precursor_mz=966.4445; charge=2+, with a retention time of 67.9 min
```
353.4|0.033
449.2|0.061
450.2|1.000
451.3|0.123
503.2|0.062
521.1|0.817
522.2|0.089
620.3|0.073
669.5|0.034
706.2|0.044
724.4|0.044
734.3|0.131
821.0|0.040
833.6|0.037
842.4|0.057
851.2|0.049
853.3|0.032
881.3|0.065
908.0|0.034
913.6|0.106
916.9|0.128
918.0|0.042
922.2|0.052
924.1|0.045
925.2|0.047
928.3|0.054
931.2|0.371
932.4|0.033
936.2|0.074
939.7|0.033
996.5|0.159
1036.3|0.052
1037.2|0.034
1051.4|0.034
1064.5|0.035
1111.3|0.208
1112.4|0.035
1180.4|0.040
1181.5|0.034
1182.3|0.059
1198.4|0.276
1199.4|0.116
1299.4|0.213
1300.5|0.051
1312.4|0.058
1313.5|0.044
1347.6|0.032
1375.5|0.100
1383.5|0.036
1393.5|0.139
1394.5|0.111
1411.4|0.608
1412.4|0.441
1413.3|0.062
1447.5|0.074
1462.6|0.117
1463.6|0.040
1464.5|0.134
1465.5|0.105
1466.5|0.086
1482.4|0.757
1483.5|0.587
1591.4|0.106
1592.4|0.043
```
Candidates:
#1 VLQEYTSDDM[+15.9949]NVAPGDR[+6.0201]: 99%
Elemental formula: C73[13C]6H124N22O32S
Precursor error: +3.6 ppm
Backbone bonds with an ion: 10 of 16
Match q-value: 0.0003
Protein: Brefeldin A-inhibited guanine nucleotide-exchange protein 2 (ARFGEF2, Q9Y6D5)
Species: Homo sapiens
Marked peaks:
```
353.4|0.033 [?]
449.2|0.061 [?]
450.2|1.000 [y4+]
451.3|0.123 [y4+ isotope]
503.2|0.062 [y5-H2O+]
521.1|0.817 [y5+]
522.2|0.089 [y5+ isotope]
620.3|0.073 [y6+]
669.5|0.034 [?]
706.2|0.044 [a6+]
724.4|0.044 [?]
734.3|0.131 [b6+ or y7+]
821.0|0.040 [?]
833.6|0.037 [?]
842.4|0.057 [?]
851.2|0.049 [?]
853.3|0.032 [?]
881.3|0.065 [y8+]
908.0|0.034 [?]
913.6|0.106 [?]
916.9|0.128 [y16++]
918.0|0.042 [?]
922.2|0.052 [?]
924.1|0.045 [?]
925.2|0.047 [?]
928.3|0.054 [?]
931.2|0.371 [?]
932.4|0.033 [?]
936.2|0.074 [b8+]
939.7|0.033 [?]
996.5|0.159 [y9+]
1036.3|0.052 [?]
1037.2|0.034 [?]
1051.4|0.034 [b9+]
1064.5|0.035 [?]
1111.3|0.208 [y10+]
1112.4|0.035 [y10+ isotope]
1180.4|0.040 [?]
1181.5|0.034 [?]
1182.3|0.059 [?]
1198.4|0.276 [y11+ or b10+]
1199.4|0.116 [?]
1299.4|0.213 [y12+]
1300.5|0.051 [y12+ isotope]
1312.4|0.058 [b11+]
1313.5|0.044 [b11+ isotope]
1347.6|0.032 [?]
1375.5|0.100 [?]
1383.5|0.036 [a12+]
1393.5|0.139 [b12-H2O+]
1394.5|0.111 [?]
1411.4|0.608 [b12+]
1412.4|0.441 [b12+ isotope]
1413.3|0.062 [?]
1447.5|0.074 [?]
1462.6|0.117 [y13+]
1463.6|0.040 [y13+ isotope]
1464.5|0.134 [b13-H2O+]
1465.5|0.105 [b13-H2O+ isotope]
1466.5|0.086 [?]
1482.4|0.757 [b13+]
1483.5|0.587 [b13+ isotope]
1591.4|0.106 [y14+]
1592.4|0.043 [y14+ isotope]
```

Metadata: The material is from Homo sapiens. Digest: trypsin. The instrument was LTQ Orbitrap Velos, and the fragmentation method was CID. Fragment masses are of low resolution, good to about 0.5 m/z.